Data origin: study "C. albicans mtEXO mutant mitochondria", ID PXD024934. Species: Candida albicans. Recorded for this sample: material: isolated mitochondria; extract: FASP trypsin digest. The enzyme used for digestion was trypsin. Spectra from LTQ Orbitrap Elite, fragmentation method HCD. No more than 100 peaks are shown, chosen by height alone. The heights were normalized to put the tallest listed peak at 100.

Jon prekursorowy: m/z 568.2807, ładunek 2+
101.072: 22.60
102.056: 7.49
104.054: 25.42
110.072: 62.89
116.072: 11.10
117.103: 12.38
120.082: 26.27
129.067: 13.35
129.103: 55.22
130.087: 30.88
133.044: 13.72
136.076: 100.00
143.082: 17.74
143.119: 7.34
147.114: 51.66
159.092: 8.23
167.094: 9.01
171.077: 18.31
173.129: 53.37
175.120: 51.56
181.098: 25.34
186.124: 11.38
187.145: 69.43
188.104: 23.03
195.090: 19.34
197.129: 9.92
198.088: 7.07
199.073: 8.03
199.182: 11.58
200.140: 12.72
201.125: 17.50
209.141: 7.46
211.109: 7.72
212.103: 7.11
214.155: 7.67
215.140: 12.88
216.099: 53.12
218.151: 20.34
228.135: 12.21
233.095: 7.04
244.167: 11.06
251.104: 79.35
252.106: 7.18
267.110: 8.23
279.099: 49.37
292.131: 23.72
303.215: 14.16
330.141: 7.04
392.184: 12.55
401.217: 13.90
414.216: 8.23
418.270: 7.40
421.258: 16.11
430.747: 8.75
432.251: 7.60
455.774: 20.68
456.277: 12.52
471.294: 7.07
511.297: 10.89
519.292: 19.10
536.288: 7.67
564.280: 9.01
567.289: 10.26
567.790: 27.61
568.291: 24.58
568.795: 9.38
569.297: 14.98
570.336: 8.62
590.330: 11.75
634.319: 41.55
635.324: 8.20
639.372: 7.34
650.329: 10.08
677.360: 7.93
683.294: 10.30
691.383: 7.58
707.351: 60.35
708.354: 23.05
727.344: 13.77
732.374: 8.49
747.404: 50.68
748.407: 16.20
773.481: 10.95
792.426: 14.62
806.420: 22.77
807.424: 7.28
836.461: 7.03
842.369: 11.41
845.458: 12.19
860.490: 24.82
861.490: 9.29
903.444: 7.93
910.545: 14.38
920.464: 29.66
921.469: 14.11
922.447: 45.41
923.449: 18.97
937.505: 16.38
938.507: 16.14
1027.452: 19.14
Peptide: NTNVGNDFVR (confident)
PTMs: none
Chemical formula: C47H74N16O17
Theoretical neutral mass: 1134.5418 Da
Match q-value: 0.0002
Stretches of unproven order: N1-T2, F8-V9
Ions assigned: imm. F = 120.082, y1 = 175.120, a2 = 188.104, b2-H2O = 198.088, b2-NH3 = 199.073, b2 = 216.099, b3 = 330.141, y3 = 421.258, y4 = 536.288, y5 = 650.329, y6 = 707.351, y6 13C = 708.354, y7 = 806.420, y7 13C = 807.424, y8-NH3 = 903.444, y8 = 920.464, y8 13C = 921.469